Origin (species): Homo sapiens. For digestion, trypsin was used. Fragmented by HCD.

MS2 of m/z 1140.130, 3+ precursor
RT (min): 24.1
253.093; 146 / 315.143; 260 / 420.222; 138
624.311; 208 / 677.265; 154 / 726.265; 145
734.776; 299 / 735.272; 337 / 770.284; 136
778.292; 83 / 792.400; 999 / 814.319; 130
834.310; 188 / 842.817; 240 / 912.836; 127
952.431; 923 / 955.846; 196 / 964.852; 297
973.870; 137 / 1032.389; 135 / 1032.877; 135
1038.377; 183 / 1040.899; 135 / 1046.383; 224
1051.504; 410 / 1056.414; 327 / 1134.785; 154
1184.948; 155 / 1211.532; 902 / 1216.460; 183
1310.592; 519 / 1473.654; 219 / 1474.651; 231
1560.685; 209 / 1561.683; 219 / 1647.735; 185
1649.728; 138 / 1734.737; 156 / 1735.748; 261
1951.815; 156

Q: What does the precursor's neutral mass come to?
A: 3417.368 Da, obtained as 3 × (m/z − 1.00728).

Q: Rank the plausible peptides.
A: (+43.01)-DRPC(+57.02)QNGGQC(+57.02)HDSESSSYVC(+57.02)VC(+57.02)PAGFTGSR [almost certain, 99%]

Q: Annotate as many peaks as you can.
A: internal HD (253.093) | b2 (315.143) | y4 (420.222) | y6 (624.311) | b11^2+ (677.265) | b12-NH3^2+ (726.265) | b12^2+ (734.776) | b12^2+ 13C (735.272) | b13^2+ (778.292) | y8 (792.400) | b6 (814.319) | b14-NH3^2+ (834.310) | b14^2+ (842.817) | y9 (952.431) | b17-NH3^2+ (964.852) | b18-NH3^2+ (1046.383) | y10 (1051.504) | b9 (1056.414) | y11 (1211.532) | b10 (1216.460) | y12 (1310.592) | y13 (1473.654) | y13 13C (1474.651) | y14 (1560.685) | y14 13C (1561.683) | y15 (1647.735) | y16 (1734.737) | y16 13C (1735.748)